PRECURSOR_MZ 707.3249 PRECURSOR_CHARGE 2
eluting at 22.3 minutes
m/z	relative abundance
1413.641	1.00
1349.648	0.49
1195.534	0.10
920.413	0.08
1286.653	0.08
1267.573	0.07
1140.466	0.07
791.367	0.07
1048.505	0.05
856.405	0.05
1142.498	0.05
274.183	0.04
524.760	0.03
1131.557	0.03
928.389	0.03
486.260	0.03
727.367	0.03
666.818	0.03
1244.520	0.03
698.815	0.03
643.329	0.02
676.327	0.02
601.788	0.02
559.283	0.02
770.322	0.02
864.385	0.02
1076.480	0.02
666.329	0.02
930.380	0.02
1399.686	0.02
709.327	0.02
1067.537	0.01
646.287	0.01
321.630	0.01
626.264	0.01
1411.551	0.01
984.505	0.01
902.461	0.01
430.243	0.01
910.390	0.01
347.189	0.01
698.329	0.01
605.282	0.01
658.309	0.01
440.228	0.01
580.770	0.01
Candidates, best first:
1) FAM(+15.99)KEM(+15.99)GTPDVR 99%
Modified residues: oxidation on M3 and oxidation on M6
Elemental formula: C59H96N16O20S2
Calculated monoisotopic mass: 1412.6428 Da
Error: -5.4 ppm
Intensity explained: 60%
Backbone bonds with an ion: 7 of 11
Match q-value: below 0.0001
From protein: Large ribosomal subunit protein eL31 (RPL31, P62899)
Residues: 52-63
Organism: Homo sapiens
Neutral mass: 1412.635 Da
Ions assigned:
| m/z | ion |
|---|---|
| 274.183 | y2 |
| 430.243 | b4-CH4SO |
| 486.260 | y4 |
| 524.760 | y9^2 |
| 559.283 | b5-CH4SO |
| 605.282 | b5-H2O |
| 698.329 | precursor-H2O^2 |
| 698.815 | precursor-NH3^2 |
| 727.367 | y7-CH4SO |
| 770.322 | b6 |
| 791.367 | y7 |
| 864.385 | b8-CH4SO |
| 910.390 | b8-H2O |
| 920.413 | y8 |
| 928.389 | b8 |
| 984.505 | y9-CH4SO |
| 1048.505 | y9 |
| 1140.466 | b10 |
| 1195.534 | y10 |
| 1413.641 | precursor |

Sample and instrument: The biological material was derived from Homo sapiens. The peptides result from digestion with trypsin. The data come from timsTOF Pro 2.